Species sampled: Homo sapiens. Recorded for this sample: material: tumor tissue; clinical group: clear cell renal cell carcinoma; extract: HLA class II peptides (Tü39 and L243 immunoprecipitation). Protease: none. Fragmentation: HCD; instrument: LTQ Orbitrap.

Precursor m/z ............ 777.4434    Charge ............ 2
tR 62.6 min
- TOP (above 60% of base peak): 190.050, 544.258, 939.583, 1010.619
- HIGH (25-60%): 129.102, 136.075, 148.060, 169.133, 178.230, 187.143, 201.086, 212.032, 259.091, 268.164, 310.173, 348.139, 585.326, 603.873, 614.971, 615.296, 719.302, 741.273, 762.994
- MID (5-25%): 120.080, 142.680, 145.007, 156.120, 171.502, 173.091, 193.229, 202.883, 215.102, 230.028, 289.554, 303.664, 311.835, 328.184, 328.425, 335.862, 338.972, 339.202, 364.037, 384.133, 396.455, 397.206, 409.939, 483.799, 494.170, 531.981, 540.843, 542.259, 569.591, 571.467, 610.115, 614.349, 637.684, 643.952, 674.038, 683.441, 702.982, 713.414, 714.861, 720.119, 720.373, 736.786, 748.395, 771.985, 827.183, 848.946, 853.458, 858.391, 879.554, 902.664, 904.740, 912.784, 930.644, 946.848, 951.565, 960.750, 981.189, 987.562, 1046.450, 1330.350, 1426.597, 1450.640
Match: [+42.0106]-ATLKEKLIAPVAEE
Probability correct: 90%
Not ruled out: ATLKEK[+42.0106]LIAPVAEE [5%]
Same sequence; the site is what is uncertain.
Calculated mass: 1552.8712 Da
Matched intensity: 28%
Bond coverage: 8 of 13
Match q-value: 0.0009
Taxon: Homo sapiens
Precursor neutral mass: 1552.872 Da
Fragment annotation under the best match: 148.060 [y1]; 215.102 [b2]; 259.091 [y2-H2O]; 268.164 [APV internal]; 310.173 [b3-H2O]; 328.184 [b3]; 339.202 [APVA internal]; 348.139 [y3]; 397.206 [PVAE internal]; 544.258 [y5]; 585.326 [b5]; 603.873 [b11 2+]; 615.296 [y6]; 713.414 [b6]; 939.583 [b8]; 1010.619 [b9]